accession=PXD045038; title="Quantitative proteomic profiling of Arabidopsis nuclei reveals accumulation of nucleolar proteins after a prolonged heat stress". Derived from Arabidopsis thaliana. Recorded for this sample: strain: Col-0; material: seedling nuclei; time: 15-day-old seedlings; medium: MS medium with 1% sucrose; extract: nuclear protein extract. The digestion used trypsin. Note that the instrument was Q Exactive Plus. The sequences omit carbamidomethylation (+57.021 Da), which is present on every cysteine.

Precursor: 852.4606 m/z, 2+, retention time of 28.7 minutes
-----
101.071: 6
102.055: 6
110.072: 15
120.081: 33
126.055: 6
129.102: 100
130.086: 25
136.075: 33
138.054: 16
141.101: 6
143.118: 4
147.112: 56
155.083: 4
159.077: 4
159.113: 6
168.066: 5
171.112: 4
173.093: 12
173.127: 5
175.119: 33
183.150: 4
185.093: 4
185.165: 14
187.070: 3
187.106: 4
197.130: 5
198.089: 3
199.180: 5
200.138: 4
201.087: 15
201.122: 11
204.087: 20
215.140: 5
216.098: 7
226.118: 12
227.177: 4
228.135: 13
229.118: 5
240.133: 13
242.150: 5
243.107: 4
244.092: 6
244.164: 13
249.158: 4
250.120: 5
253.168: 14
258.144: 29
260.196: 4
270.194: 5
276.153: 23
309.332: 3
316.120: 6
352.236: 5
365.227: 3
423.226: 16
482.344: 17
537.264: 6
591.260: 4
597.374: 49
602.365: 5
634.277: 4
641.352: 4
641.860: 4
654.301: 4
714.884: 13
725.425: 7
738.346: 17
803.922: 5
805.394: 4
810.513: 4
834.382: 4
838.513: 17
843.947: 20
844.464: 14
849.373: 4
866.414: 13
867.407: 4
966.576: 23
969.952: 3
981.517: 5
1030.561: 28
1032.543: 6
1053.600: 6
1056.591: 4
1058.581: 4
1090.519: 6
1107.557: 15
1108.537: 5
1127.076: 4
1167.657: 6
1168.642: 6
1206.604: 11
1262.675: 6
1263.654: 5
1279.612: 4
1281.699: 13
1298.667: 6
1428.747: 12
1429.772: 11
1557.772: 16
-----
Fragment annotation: y1-18 (129.102), y1 (147.112), b5 (597.374), imm F (120.081), y2-18 (258.144), y1-17 (130.086), b8 (966.576), y2 (276.153), prec-17^2+ (843.947), b7 (838.513), b4 (482.344), y6 (738.346), b13 (1557.772), y3 (423.226), y9 (1107.557), b2-17 (253.168), b11 (1281.699), y7 (866.414), b12^2+ (714.884), b12 (1428.747), int(ID-28) (201.122), int(QS) (216.098), b6 (725.425), b10 (1167.657), y9-17 (1090.519), int(DQ) (244.092), imm Q (101.071), b9 (1053.600), imm E (102.055), y4 (537.264), int(ID) (229.118), b3-17 (352.236), int(QI) (242.150), b2 (270.194), y5-17 (634.277), y7-17 (849.373), b11^2+ (641.352), int(QS-18) (198.089)
Peptide: LRVIDQIQSNNFEK [99%]
Modifications: none
Calculated mass: 1702.9002 Da
Precursor error: +3.8 ppm
Explained intensity: 57%
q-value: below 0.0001
Precursor neutral mass: 1702.907 Da